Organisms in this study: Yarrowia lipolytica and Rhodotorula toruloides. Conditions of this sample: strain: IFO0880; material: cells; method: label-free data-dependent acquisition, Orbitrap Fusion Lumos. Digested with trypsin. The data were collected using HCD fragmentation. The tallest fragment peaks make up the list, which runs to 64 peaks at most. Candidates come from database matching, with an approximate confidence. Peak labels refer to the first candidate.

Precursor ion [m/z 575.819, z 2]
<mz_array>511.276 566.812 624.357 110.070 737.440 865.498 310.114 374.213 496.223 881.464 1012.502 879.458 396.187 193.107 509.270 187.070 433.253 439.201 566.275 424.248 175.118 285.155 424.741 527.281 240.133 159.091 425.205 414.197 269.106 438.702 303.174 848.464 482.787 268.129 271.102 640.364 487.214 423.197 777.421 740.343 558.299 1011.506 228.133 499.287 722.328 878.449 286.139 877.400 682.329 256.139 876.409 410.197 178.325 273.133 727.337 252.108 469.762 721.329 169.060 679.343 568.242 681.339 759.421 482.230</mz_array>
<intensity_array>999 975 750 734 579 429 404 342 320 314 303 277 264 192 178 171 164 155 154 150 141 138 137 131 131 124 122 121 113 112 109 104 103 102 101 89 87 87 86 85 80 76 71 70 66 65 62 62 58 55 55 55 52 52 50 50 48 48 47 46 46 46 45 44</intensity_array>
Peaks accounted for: 175.118 is y1, 303.174 is y2, 374.213 is y3, 511.276 is y4, 624.357 is y5, 737.440 is y6, 865.498 is y7, 433.253 is y7 2+, 482.787 is y8 2+, 187.070 is b2, 286.139 is b3, 414.197 is b4, 527.281 is b5, 640.364 is b6, 777.421 is b7, 848.464 is b8, 169.060 is b2-H2O, 268.129 is b3-H2O, 396.187 is b4-H2O, 509.270 is b5-H2O, 499.287 is a5, 566.812 is precursor-H2O 2+, 228.133 is int(VQ), 285.155 is int(GVQ), 110.070 is immonium H
Top candidate: EGVQLIHAQR (99%)
Molecular formula: C49H83N17O15 | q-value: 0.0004 | Precursor neutral mass: 1149.623 Da | Order taken from the database: E1-G2